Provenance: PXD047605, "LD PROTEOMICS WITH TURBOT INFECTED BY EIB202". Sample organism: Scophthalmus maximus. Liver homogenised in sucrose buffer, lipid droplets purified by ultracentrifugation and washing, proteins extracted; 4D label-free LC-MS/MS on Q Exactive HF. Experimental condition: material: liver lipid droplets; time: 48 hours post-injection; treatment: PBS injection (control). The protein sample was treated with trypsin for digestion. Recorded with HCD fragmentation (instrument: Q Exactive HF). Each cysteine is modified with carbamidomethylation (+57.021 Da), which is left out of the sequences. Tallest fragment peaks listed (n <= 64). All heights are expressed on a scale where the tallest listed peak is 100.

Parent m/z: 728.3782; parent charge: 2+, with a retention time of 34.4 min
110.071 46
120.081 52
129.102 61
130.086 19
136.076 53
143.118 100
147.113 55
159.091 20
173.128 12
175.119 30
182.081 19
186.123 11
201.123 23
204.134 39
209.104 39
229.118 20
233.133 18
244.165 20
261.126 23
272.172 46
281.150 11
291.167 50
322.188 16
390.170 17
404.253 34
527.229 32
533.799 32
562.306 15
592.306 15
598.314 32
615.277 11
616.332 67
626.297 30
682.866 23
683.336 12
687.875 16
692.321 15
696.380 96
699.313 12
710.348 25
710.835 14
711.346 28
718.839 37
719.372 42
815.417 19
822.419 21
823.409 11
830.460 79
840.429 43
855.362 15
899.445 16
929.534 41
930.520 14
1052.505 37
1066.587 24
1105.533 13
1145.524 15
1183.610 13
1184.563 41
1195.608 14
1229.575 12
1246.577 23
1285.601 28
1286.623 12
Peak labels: 147.113 = y1 +K, 204.134 = y2 +G, 291.167 = y3 +S, 404.253 = y4 +I, 616.332 = y6 +PD, 830.460 = y8 +TL, 929.534 = y9 +V, 1066.587 = y10 +H, 533.799 = y10++, 598.314 = y11++ +E, 261.126 = b2 +M[+15.9949]L, 390.170 = b3 +E, 527.229 = b4 +H, 626.297 = b5 +V, 840.429 = b7 +TL, 1052.505 = b9 +PD, 129.102 = y1-H2O, 130.086 = y1-NH3, 186.123 = y2-H2O, 822.419 = b7-H2O, 233.133 = a2, 696.380 = p-CH4SO++, 719.372 = p-H2O++, 173.128 = internal VT-CO, 201.123 = internal VT, 229.118 = internal DI, 110.071 = imm H
Best candidate: M[+15.9949]LEHVTLPDISGK
ID confidence: 99%
Modified residues: oxidation on M1; Elemental formula: C63H106N16O21S; Error: -1.4 ppm; Bond coverage: 9 of 12; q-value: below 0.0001; Residues the ladder does not order: M1-L2, T6-L7, P8-D9